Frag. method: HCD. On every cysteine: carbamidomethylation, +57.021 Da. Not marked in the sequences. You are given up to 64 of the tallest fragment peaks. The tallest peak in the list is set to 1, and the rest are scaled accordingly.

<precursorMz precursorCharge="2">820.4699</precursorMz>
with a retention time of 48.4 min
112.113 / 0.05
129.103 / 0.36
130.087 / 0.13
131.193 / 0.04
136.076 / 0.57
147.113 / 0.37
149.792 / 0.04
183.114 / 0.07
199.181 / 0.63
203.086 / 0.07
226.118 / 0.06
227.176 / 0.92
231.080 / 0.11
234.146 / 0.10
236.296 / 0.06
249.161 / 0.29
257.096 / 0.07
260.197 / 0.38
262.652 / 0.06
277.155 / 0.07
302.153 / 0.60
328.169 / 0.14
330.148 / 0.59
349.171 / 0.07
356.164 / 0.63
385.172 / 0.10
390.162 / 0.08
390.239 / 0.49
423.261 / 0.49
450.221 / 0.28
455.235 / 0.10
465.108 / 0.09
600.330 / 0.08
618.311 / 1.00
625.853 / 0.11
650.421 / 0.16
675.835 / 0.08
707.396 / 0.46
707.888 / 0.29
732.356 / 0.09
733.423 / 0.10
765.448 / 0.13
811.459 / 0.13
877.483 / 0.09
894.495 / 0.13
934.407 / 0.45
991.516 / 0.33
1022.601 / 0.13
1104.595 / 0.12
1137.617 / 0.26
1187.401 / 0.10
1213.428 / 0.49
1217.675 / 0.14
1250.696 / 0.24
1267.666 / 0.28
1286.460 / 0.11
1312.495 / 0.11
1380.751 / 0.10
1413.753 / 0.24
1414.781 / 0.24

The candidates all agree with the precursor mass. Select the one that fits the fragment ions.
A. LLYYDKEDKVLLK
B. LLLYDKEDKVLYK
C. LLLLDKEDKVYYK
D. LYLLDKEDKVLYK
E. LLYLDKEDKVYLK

E, which is LLYLDKEDKVYLK. The matched b and y ions number 10 for A, 11 for B, 4 for C, 12 for D and 16 for E.

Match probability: 0.99
Peak identities: 147.113 [y1+], 260.197 [y2+], 423.261 [y3+], 650.421 [y5+], 765.448 [y6+], 894.495 [y7+], 1022.601 [y8+], 1137.617 [y9+], 1250.696 [y10+], 625.853 [y10++], 1413.753 [y11+], 707.396 [y11++], 227.176 [b2+], 390.239 [b3+], 1217.675 [b10+], 1380.751 [b11+], 129.103 [y1-H2O+], 130.087 [y1-NH3+], 877.483 [y7-NH3+], 600.330 [b5-H2O+], 199.181 [a2+], 811.459 [precursor-H2O++], 249.161 [int. LY-CO], 277.155 [int. LY], 136.076 [imm. Y]